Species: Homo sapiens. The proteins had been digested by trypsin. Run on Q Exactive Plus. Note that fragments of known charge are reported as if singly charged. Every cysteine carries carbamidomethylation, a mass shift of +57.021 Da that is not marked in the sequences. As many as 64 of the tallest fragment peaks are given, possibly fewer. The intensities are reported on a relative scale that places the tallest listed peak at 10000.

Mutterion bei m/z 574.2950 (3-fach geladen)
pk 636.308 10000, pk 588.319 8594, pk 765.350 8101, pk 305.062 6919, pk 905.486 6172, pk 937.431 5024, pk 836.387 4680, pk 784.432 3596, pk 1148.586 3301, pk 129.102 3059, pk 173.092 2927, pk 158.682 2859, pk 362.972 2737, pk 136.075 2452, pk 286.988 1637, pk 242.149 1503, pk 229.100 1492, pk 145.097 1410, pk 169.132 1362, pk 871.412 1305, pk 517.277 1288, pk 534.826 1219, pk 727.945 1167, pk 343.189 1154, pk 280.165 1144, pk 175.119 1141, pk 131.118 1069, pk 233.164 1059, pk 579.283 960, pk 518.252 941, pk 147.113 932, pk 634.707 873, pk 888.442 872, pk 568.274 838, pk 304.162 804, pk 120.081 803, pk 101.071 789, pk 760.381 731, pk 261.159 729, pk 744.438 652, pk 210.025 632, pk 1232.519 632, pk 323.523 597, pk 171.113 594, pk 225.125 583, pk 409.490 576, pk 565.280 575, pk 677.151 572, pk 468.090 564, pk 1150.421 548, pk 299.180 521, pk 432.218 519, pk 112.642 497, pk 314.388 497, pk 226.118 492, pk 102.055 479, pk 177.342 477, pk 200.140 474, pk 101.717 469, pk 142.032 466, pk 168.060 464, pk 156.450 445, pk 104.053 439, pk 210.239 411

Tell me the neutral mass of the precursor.
1719.863 Da. Working: subtract the proton mass 1.00728 from the m/z, then multiply by 3.

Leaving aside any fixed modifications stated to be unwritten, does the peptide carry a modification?
No modifications to list.

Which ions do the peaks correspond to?
ion	m/z
Imm-Q	101.071
Imm-E	102.055
Imm-M	104.053
Imm-F	120.081
int(TA-CO)	145.097
int(VA)	171.113
int(TA)	173.092
y1	175.119
y2	304.162
b7^2	343.189
y3	432.218
b5	517.277
y4	579.283
b6	588.319
y5	636.308
y6	765.350
b8	784.432
y7	836.387
y8	937.431

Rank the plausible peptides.
KVASMAPVTAEGFQER
Chance of being right: 99%

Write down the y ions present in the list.
y1, y2, y3, y4, y5, y6, y7 and y8.

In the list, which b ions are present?
b5, b6, b7 and b8.

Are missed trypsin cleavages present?
1: after K1.